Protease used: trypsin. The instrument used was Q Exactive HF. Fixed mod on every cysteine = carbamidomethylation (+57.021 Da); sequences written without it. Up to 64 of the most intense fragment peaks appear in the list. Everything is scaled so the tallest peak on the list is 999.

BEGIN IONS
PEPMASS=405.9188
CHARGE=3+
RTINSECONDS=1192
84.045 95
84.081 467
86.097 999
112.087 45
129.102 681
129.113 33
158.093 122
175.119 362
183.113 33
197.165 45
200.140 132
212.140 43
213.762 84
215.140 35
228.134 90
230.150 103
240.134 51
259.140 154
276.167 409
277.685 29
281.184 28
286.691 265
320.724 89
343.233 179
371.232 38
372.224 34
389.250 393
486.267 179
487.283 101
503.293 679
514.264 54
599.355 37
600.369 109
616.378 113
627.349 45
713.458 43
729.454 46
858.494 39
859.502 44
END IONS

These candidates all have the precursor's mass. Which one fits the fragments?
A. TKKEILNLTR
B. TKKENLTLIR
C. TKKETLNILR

A; TKKEILNLTR. Ion matches (b and y): 11 for A, 5 for B and 5 for C.

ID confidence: 0.95
What each peak is: immonium E-H2O = 84.045; immonium K-NH3 = 84.081; immonium L/I = 86.097; immonium R-NH3 = 112.087; immonium R = 129.113; y1-NH3 = 158.093; y1 = 175.119; LN-CO internal = 200.140; b2-H2O = 212.140; LT internal = 215.140; LN internal = 228.134; b2 = 230.150; y2-NH3 = 259.140; y2 = 276.167; y3-NH3 = 372.224; y3 = 389.250; y4-NH3 = 486.267; b4 = 487.283; y4 = 503.293; y5-NH3 = 599.355; b5 = 600.369; y5 = 616.378; b6 = 713.458; y6 = 729.454; y7 = 858.494